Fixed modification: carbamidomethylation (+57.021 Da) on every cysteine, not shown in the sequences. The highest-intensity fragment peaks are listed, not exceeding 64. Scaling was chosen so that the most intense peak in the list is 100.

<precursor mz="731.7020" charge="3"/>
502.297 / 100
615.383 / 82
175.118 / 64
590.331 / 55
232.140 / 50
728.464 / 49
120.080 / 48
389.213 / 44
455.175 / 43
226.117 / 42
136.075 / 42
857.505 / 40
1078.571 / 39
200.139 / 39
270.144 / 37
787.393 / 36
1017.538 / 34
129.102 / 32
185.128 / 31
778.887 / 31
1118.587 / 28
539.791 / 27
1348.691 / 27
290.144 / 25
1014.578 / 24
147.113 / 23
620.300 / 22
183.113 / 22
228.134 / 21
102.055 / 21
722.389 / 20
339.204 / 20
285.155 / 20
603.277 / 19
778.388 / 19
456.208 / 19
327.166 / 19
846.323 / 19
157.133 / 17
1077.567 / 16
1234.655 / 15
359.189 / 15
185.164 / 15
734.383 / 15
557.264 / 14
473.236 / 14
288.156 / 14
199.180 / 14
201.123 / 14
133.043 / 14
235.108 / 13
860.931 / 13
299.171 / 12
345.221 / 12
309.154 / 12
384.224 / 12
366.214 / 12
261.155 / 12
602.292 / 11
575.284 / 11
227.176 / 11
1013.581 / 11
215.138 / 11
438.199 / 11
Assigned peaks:
| m/z | ion |
|---|---|
| 502.30 | y4 |
| 615.38 | y5 |
| 175.12 | y1 |
| 728.46 | y6 |
| 120.08 | F immonium |
| 389.21 | y3 |
| 226.12 | internal PQ |
| 857.51 | y7 |
| 270.14 | b3-H2O |
| 787.39 | y13(2+) |
| 1017.54 | y8 |
| 185.13 | internal LA |
| 778.89 | y13-NH3(2+) |
| 1118.59 | y9 |
| 1348.69 | y11 |
| 290.14 | y2 |
| 620.30 | b6 |
| 183.11 | internal SL-H2O |
| 102.06 | E immonium |
| 603.28 | b6-NH3 |
| 778.39 | y13-H2O(2+) |
| 456.21 | b5-NH3 |
| 327.17 | internal PQT |
| 157.13 | internal LA-CO |
| 359.19 | b4 |
| 473.24 | b5 |
| 288.16 | b3 |
| 199.18 | internal LI-CO |
| 201.12 | internal SL |
| 133.04 | C(cam) immonium |
| 860.93 | y14(2+) |
| 299.17 | internal LAN |
| 309.15 | internal PQT-H2O |
| 602.29 | b6-H2O |
| 227.18 | internal LI |
Proposed sequence: SSLANFPQTETCELIIVDR
Confidence: 0.99
Calculated mass: 2192.0783 Da
Mass error: +2.7 ppm
Explained intensity: 61%
Precursor neutral mass: 2192.084 Da
Stretches of unproven order: S1-L3, P7-Q8, T9-E10

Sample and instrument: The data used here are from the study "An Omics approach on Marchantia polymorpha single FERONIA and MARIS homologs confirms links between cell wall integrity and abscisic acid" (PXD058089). Derived from Marchantia polymorpha. For digestion, trypsin was used. Precursors were fragmented using HCD; instrument: Q Exactive Plus.